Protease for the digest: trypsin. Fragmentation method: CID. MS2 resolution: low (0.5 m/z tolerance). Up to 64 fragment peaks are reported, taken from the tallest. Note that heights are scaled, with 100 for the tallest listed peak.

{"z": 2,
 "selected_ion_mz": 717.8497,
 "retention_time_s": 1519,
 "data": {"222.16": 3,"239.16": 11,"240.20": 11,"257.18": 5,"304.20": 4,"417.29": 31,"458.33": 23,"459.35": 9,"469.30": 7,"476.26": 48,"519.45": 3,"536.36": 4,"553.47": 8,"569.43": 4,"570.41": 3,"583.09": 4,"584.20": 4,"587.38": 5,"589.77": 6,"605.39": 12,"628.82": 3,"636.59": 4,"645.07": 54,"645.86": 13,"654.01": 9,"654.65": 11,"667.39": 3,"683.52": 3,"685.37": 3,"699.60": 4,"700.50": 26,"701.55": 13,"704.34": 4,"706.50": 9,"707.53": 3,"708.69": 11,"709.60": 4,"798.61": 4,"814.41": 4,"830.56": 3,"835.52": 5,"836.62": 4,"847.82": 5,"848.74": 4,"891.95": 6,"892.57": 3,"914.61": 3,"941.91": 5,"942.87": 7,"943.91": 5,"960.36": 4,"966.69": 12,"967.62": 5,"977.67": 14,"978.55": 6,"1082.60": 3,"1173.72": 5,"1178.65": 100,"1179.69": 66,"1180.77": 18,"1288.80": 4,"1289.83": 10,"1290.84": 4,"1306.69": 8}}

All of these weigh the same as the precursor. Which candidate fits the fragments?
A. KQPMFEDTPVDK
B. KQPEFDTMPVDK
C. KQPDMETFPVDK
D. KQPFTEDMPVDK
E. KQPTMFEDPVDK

C
A count of matched b and y ions gives 11 for A, 12 for B, 17 for C, 13 for D and 11 for E.

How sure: secure, 99%
Fragment matches: y4 (458.33), y5 (605.39), y6 (706.50), y7 (835.52), y8 (966.69), y10 (1178.65), y11 (1306.69), y11 2+ (654.01), b2 (257.18), b4 (469.30), b7 (830.56), b8 (977.67), b10 (1173.72), b2-H2O (239.16), b11 2+ or y11-H2O 2+ (645.07), prec-H2O 2+ (708.69), y4 isotope (459.35), y6 isotope (707.53), y8 isotope (967.62), b8 isotope (978.55), y10 isotope (1179.69)